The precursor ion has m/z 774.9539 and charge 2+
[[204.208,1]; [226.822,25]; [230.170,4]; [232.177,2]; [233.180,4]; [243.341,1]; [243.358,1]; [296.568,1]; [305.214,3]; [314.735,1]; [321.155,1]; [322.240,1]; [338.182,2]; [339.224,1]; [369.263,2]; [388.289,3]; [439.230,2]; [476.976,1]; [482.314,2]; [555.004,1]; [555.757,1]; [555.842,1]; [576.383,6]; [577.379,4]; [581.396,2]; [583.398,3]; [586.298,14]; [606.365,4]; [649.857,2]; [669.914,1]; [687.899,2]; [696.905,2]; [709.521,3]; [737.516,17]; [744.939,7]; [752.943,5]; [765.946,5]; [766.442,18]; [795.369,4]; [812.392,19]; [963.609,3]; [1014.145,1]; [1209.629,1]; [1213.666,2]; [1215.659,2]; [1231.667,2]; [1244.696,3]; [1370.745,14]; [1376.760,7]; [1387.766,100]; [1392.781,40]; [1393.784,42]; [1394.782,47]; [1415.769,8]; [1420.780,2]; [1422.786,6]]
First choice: [+304.2071]-K[+304.2071]PEFTYR 95%
Molecular formula: C60[13C]14H115N13[15N]4O18; Share of listed intensity explained: 21%; Protein match: Lysine--tRNA ligase (lysS, Q6MKP9); Position in protein: 66-72; Protein's organism: Bdellovibrio bacteriovorus; Observed mass: 1547.893 Da; Residues the ladder does not order: P2-E3
Interpreted peaks: 812.392 y6, 766.442 p-NH3²⁺, 737.516 b1, 586.298 y4, 765.946 p-H2O²⁺, 795.369 y6-NH3, 606.365 b5²⁺, 305.214 whole tag, 963.609 b3, 709.521 a1, 439.230 y3, 687.899 b6²⁺, 338.182 y2, 321.155 y2-NH3, 555.842 b4²⁺

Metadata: The sample is from Bdellovibrio bacteriovorus HD100. Experimental condition: strain: HD100 and K-12 MG1655; material: cell pellet; genotype: wild type; medium: Ca/HEPES buffer. Protein cleavage by trypsin. The spectra were recorded on Orbitrap Fusion Lumos.